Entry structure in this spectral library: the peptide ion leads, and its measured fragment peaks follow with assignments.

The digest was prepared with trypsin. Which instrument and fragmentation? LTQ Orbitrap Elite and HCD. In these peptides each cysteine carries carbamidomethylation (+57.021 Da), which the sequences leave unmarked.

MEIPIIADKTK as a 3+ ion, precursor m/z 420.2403
BEGIN PEAKS
pico m/z 997.233, int. 17
pico m/z 923.034, int. 15
pico m/z 885.547, int. 33 = y8
pico m/z 805.809, int. 15
pico m/z 788.491, int. 31 = y7
pico m/z 765.477, int. 19
pico m/z 675.405, int. 98 = y6
pico m/z 604.362, int. 46
pico m/z 562.319, int. 100 = y5
pico m/z 527.293, int. 20
pico m/z 520.313, int. 58
pico m/z 491.286, int. 39 = y4
pico m/z 471.227, int. 29 = b4
pico m/z 456.290, int. 14
pico m/z 443.275, int. 70 = y8++
pico m/z 427.272, int. 32
pico m/z 376.258, int. 26 = y3
pico m/z 374.175, int. 39 = b3
pico m/z 315.166, int. 17 = int(ADK)
pico m/z 306.146, int. 20
pico m/z 274.119, int. 18
pico m/z 261.090, int. 94 = b2
pico m/z 260.933, int. 13
pico m/z 248.161, int. 27 = y2
pico m/z 246.125, int. 34
pico m/z 244.129, int. 12 = int(DK)
pico m/z 243.135, int. 13 = int(EI)
pico m/z 235.109, int. 19
pico m/z 233.095, int. 61 = a2
pico m/z 230.151, int. 18 = y2-H2O
pico m/z 215.139, int. 58 = int(EI-CO)
pico m/z 211.145, int. 43 = int(IP)
pico m/z 207.113, int. 37
pico m/z 199.182, int. 19
pico m/z 197.128, int. 17
pico m/z 191.085, int. 24
pico m/z 183.149, int. 100 = int(IP-CO)
pico m/z 175.119, int. 59
pico m/z 173.128, int. 18
pico m/z 159.092, int. 29
pico m/z 147.113, int. 24 = y1
pico m/z 143.081, int. 33
pico m/z 136.076, int. 60
pico m/z 129.102, int. 64 = y1-H2O
pico m/z 120.081, int. 20
pico m/z 110.071, int. 44
pico m/z 104.053, int. 81 = M immonium
END PEAKS
Reliability: secure, 99%

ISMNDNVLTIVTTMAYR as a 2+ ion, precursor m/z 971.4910
BEGIN PEAKS
pico m/z 1741.846, int. 3 = y15
pico m/z 1611.792, int. 6
pico m/z 1610.812, int. 10 = y14
pico m/z 1556.865, int. 6
pico m/z 1496.783, int. 13 = y13
pico m/z 1443.813, int. 3
pico m/z 1442.814, int. 3
pico m/z 1381.749, int. 16 = y12
pico m/z 1371.773, int. 8
pico m/z 1269.643, int. 3
pico m/z 1267.706, int. 20 = y11
pico m/z 1258.689, int. 13
pico m/z 1178.620, int. 6
pico m/z 1168.639, int. 100 = y10
pico m/z 1150.629, int. 5 = y10-H2O
pico m/z 1145.644, int. 6
pico m/z 1144.646, int. 5
pico m/z 1124.621, int. 4
pico m/z 1055.556, int. 73 = y9
pico m/z 1037.565, int. 3
pico m/z 1030.611, int. 4
pico m/z 1011.527, int. 3
pico m/z 979.641, int. 2
pico m/z 954.509, int. 32 = y8
pico m/z 917.518, int. 11
pico m/z 911.459, int. 3
pico m/z 841.424, int. 39 = y7
pico m/z 804.442, int. 8
pico m/z 774.345, int. 8 = b7
pico m/z 757.323, int. 5 = b7-NH3
pico m/z 756.335, int. 2 = b7-H2O
pico m/z 742.354, int. 25 = y6
pico m/z 740.301, int. 2
pico m/z 739.316, int. 3
pico m/z 729.325, int. 6
pico m/z 712.298, int. 2
pico m/z 691.359, int. 6
pico m/z 675.280, int. 4 = b6
pico m/z 661.264, int. 9
pico m/z 658.252, int. 7 = b6-NH3
pico m/z 644.232, int. 6
pico m/z 643.255, int. 4
pico m/z 641.311, int. 8 = y5
pico m/z 641.225, int. 3
pico m/z 630.255, int. 3
pico m/z 626.231, int. 3
pico m/z 613.235, int. 3
pico m/z 612.241, int. 3
pico m/z 598.392, int. 10
pico m/z 578.272, int. 17
pico m/z 574.222, int. 5
pico m/z 570.293, int. 3
pico m/z 562.196, int. 4
pico m/z 561.235, int. 7 = b5
pico m/z 557.206, int. 3
pico m/z 553.264, int. 3
pico m/z 545.168, int. 4
pico m/z 544.202, int. 3 = b5-NH3
pico m/z 543.225, int. 2 = b5-H2O
pico m/z 540.258, int. 6 = y4
pico m/z 517.172, int. 2
pico m/z 482.226, int. 3
pico m/z 475.162, int. 4 = int(MNDN)
pico m/z 458.137, int. 3
pico m/z 457.207, int. 5
pico m/z 448.149, int. 8 = int(SMND)
pico m/z 443.189, int. 7 = int(NDNV)
pico m/z 412.187, int. 3
pico m/z 409.221, int. 5 = y3
pico m/z 392.194, int. 2 = y3-NH3
pico m/z 390.211, int. 3
pico m/z 361.119, int. 6 = int(MND)
pico m/z 357.215, int. 3
pico m/z 346.092, int. 3
pico m/z 344.119, int. 8 = int(NDN)
pico m/z 342.180, int. 2
pico m/z 338.181, int. 6 = y2
pico m/z 333.123, int. 4 = int(SMN)
pico m/z 327.095, int. 3
pico m/z 321.158, int. 3 = y2-NH3
pico m/z 314.155, int. 5 = b3-H2O
pico m/z 299.173, int. 3
pico m/z 286.138, int. 8
pico m/z 258.147, int. 3
pico m/z 246.091, int. 6 = int(MN)
pico m/z 230.077, int. 9 = int(ND)
pico m/z 229.119, int. 4
pico m/z 219.079, int. 6 = int(SM)
pico m/z 201.124, int. 11 = b2
pico m/z 191.085, int. 4 = int(SM-CO)
pico m/z 186.088, int. 3
pico m/z 183.113, int. 4 = b2-H2O
pico m/z 175.119, int. 13 = y1
pico m/z 173.129, int. 6 = a2
pico m/z 171.114, int. 2
pico m/z 143.119, int. 4
pico m/z 136.076, int. 3 = Y immonium
pico m/z 129.103, int. 4
pico m/z 110.072, int. 3
pico m/z 104.053, int. 16 = M immonium
END PEAKS
Reliability: secure, 99%

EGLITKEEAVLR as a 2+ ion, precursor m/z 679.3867
BEGIN PEAKS
pico m/z 1171.693, int. 1 = y10
pico m/z 1154.485, int. 1
pico m/z 1070.587, int. 1
pico m/z 1058.621, int. 24 = y9
pico m/z 1041.606, int. 1 = y9-NH3
pico m/z 971.508, int. 1 = b9
pico m/z 945.536, int. 100 = y8
pico m/z 927.519, int. 5 = y8-H2O
pico m/z 920.457, int. 1
pico m/z 919.447, int. 1
pico m/z 901.511, int. 3
pico m/z 844.488, int. 37 = y7
pico m/z 817.326, int. 1
pico m/z 807.371, int. 1
pico m/z 806.376, int. 1
pico m/z 771.425, int. 4 = b7
pico m/z 753.408, int. 2 = b7-H2O
pico m/z 716.394, int. 39 = y6
pico m/z 702.320, int. 1
pico m/z 698.378, int. 3 = y6-H2O
pico m/z 670.382, int. 23 = parent-H2O++
pico m/z 661.372, int. 2
pico m/z 658.341, int. 3
pico m/z 642.384, int. 1 = b6
pico m/z 614.864, int. 8 = y11++
pico m/z 606.345, int. 1 = y11-NH3++
pico m/z 587.350, int. 15 = y5
pico m/z 586.361, int. 4 = y10++
pico m/z 557.291, int. 1
pico m/z 529.812, int. 9 = y9++
pico m/z 528.758, int. 2
pico m/z 514.285, int. 2 = b5
pico m/z 496.276, int. 4 = b5-H2O
pico m/z 488.229, int. 1
pico m/z 473.272, int. 13 = y8++
pico m/z 464.269, int. 2 = y8-H2O++
pico m/z 458.306, int. 7 = y4
pico m/z 437.251, int. 2
pico m/z 422.748, int. 6 = y7++
pico m/z 419.205, int. 2
pico m/z 413.239, int. 3 = b4
pico m/z 409.254, int. 1
pico m/z 401.199, int. 2
pico m/z 395.227, int. 2 = b4-H2O
pico m/z 387.272, int. 3 = y3
pico m/z 385.244, int. 5 = a4
pico m/z 373.209, int. 1
pico m/z 367.234, int. 6
pico m/z 355.205, int. 2
pico m/z 328.222, int. 1 = int(LIT)
pico m/z 315.133, int. 1
pico m/z 314.133, int. 1
pico m/z 300.155, int. 39 = b3
pico m/z 288.202, int. 4 = y2
pico m/z 284.196, int. 1 = int(GLI)
pico m/z 282.144, int. 6 = b3-H2O
pico m/z 272.160, int. 8 = a3
pico m/z 271.177, int. 3 = y2-NH3
pico m/z 254.149, int. 6
pico m/z 251.150, int. 1
pico m/z 240.134, int. 1
pico m/z 230.150, int. 9 = int(TK)
pico m/z 228.133, int. 2
pico m/z 227.175, int. 2 = int(LI)
pico m/z 215.139, int. 5 = int(IT)
pico m/z 212.139, int. 2 = int(TK-H2O)
pico m/z 204.134, int. 2
pico m/z 199.181, int. 4 = int(LI-CO)
pico m/z 187.144, int. 2 = int(IT-CO)
pico m/z 187.106, int. 2
pico m/z 187.071, int. 33 = b2
pico m/z 186.123, int. 1
pico m/z 185.091, int. 2
pico m/z 175.119, int. 14 = y1
pico m/z 171.112, int. 2 = int(GL)
pico m/z 169.061, int. 4 = b2-H2O
pico m/z 159.076, int. 2 = a2
pico m/z 158.092, int. 2 = y1-NH3
pico m/z 157.096, int. 1
pico m/z 147.113, int. 3
pico m/z 143.117, int. 2 = int(GL-CO)
pico m/z 136.075, int. 2
pico m/z 129.102, int. 17
pico m/z 120.080, int. 2
pico m/z 110.071, int. 6
pico m/z 102.055, int. 4 = a1
END PEAKS
Reliability: secure, 99%

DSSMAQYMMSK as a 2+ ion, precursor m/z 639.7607
BEGIN PEAKS
pico m/z 1076.457, int. 9 = y9
pico m/z 989.427, int. 10 = y8
pico m/z 965.886, int. 6
pico m/z 919.533, int. 44
pico m/z 906.438, int. 5
pico m/z 858.385, int. 29 = y7
pico m/z 820.467, int. 100
pico m/z 787.351, int. 11 = y6
pico m/z 770.322, int. 9 = y6-NH3
pico m/z 749.430, int. 28
pico m/z 659.289, int. 21 = y5
pico m/z 650.362, int. 35
pico m/z 579.328, int. 10
pico m/z 529.263, int. 10
pico m/z 496.225, int. 12 = y4
pico m/z 458.224, int. 23
pico m/z 440.215, int. 9
pico m/z 430.233, int. 7
pico m/z 423.170, int. 6 = int(QYM)
pico m/z 365.185, int. 18 = y3
pico m/z 363.169, int. 13 = int(AQY)
pico m/z 359.157, int. 14
pico m/z 341.218, int. 7
pico m/z 341.148, int. 9
pico m/z 323.136, int. 9
pico m/z 296.107, int. 11
pico m/z 292.129, int. 7
pico m/z 290.099, int. 7 = b3
pico m/z 282.145, int. 5
pico m/z 272.087, int. 38 = b3-H2O
pico m/z 254.077, int. 11
pico m/z 244.130, int. 9
pico m/z 234.146, int. 19 = y2
pico m/z 226.119, int. 7
pico m/z 219.081, int. 7
pico m/z 207.113, int. 15
pico m/z 203.067, int. 8 = b2
pico m/z 200.104, int. 6
pico m/z 199.109, int. 6
pico m/z 191.086, int. 9
pico m/z 187.072, int. 5
pico m/z 185.056, int. 14 = b2-H2O
pico m/z 183.150, int. 7
pico m/z 175.120, int. 9
pico m/z 175.071, int. 16 = a2
pico m/z 173.129, int. 4
pico m/z 171.113, int. 5
pico m/z 157.062, int. 6
pico m/z 147.112, int. 15 = y1
pico m/z 143.082, int. 11
pico m/z 142.146, int. 4
pico m/z 136.076, int. 12 = Y immonium
pico m/z 129.102, int. 82 = y1-H2O
pico m/z 120.081, int. 10
pico m/z 110.072, int. 10
pico m/z 104.053, int. 14 = M immonium
END PEAKS
Reliability: secure, 99%

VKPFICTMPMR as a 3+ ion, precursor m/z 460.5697
BEGIN PEAKS
pico m/z 1055.484, int. 11 = y8
pico m/z 908.419, int. 11 = y7
pico m/z 846.451, int. 5 = b7
pico m/z 799.409, int. 3
pico m/z 795.330, int. 25 = y6
pico m/z 783.460, int. 4
pico m/z 775.383, int. 4
pico m/z 772.368, int. 7
pico m/z 708.362, int. 4
pico m/z 686.314, int. 10
pico m/z 660.396, int. 7
pico m/z 657.329, int. 5
pico m/z 654.396, int. 3
pico m/z 652.439, int. 4
pico m/z 646.350, int. 7
pico m/z 635.301, int. 32 = y5
pico m/z 634.318, int. 8
pico m/z 625.338, int. 6
pico m/z 601.285, int. 4
pico m/z 590.804, int. 4
pico m/z 576.776, int. 5 = y9++
pico m/z 544.242, int. 3
pico m/z 534.253, int. 21 = y4
pico m/z 518.244, int. 5 = int(PFIC)
pico m/z 517.309, int. 11
pico m/z 514.306, int. 10
pico m/z 490.251, int. 4
pico m/z 486.310, int. 4 = int(KPFI)
pico m/z 458.314, int. 4
pico m/z 451.275, int. 4
pico m/z 428.762, int. 4
pico m/z 427.235, int. 4
pico m/z 404.225, int. 23
pico m/z 403.212, int. 100 = y3
pico m/z 401.221, int. 14
pico m/z 386.182, int. 21 = y3-NH3
pico m/z 386.136, int. 5
pico m/z 385.203, int. 4 = y3-H2O
pico m/z 358.212, int. 14 = int(PFI)
pico m/z 347.198, int. 3
pico m/z 343.233, int. 7
pico m/z 306.159, int. 11 = y2
pico m/z 289.133, int. 7 = y2-NH3
pico m/z 274.119, int. 6
pico m/z 263.102, int. 3
pico m/z 262.156, int. 5
pico m/z 262.085, int. 4 = int(CT)
pico m/z 261.128, int. 2
pico m/z 256.684, int. 4
pico m/z 246.126, int. 7
pico m/z 245.129, int. 37 = int(PF)
pico m/z 244.167, int. 4
pico m/z 235.109, int. 4
pico m/z 233.165, int. 4
pico m/z 233.132, int. 11
pico m/z 229.100, int. 5 = int(MP)
pico m/z 228.172, int. 8 = b2
pico m/z 218.149, int. 8
pico m/z 217.134, int. 30 = int(PF-CO)
pico m/z 217.082, int. 2
pico m/z 215.140, int. 4
pico m/z 211.145, int. 5 = b2-NH3
pico m/z 205.101, int. 2
pico m/z 202.110, int. 13 = y3++
pico m/z 201.124, int. 6
pico m/z 201.107, int. 5 = int(MP-CO)
pico m/z 197.129, int. 4
pico m/z 187.087, int. 2
pico m/z 183.149, int. 3
pico m/z 175.119, int. 39 = y1
pico m/z 173.128, int. 8
pico m/z 169.134, int. 6
pico m/z 158.092, int. 2 = y1-NH3
pico m/z 157.097, int. 4
pico m/z 147.113, int. 15
pico m/z 136.076, int. 16
pico m/z 133.043, int. 15 = C(cam) immonium
pico m/z 132.081, int. 8
pico m/z 130.086, int. 7
pico m/z 129.102, int. 80
pico m/z 120.081, int. 54 = F immonium
pico m/z 116.382, int. 2
pico m/z 112.087, int. 3 = R-NH3 immonium
pico m/z 110.071, int. 6
pico m/z 104.053, int. 24 = M immonium
END PEAKS
Reliability: secure, 98%